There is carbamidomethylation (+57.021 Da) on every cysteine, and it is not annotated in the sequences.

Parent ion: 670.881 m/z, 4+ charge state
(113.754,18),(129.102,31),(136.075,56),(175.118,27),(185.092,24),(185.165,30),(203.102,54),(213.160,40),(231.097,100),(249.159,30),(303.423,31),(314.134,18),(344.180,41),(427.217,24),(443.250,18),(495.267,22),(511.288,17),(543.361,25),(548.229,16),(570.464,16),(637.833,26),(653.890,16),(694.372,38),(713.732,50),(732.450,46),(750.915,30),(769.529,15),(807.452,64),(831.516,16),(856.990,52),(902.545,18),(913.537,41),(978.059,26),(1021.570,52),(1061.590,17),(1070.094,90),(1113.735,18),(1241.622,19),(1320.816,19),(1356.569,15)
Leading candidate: TELVVPSELVLLLAVDKWSQERR
Estimated probability: 0.99
Alternative assignments: none
Monoisotopic mass: 2679.4960 Da
Bond coverage: 14 of 22
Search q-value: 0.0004
Order not shown by the fragments: T1-E2, A14-D16, K17-R22
Peak assignments: 175.118: y1; 495.267: y7(2+); 637.833: y10(2+); 694.372: y11(2+); 750.915: y12(2+); 807.452: y13(2+); 856.990: y14(2+); 913.537: y15(2+); 978.059: y16(2+); 1021.570: y17(2+); 1070.094: y18(2+); 713.732: y18(3+); 231.097: b2; 344.180: b3; 443.250: b4; 1061.590: y18-NH3(2+); 203.102: a2; 185.092: int(PS); 185.165: int(LV-CO); 213.160: int(LV); 314.134: int(PSE); 427.217: int(PSEL)

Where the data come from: Cleavage enzyme: trypsin. Mass spectrometer used: Q Exactive HF-X.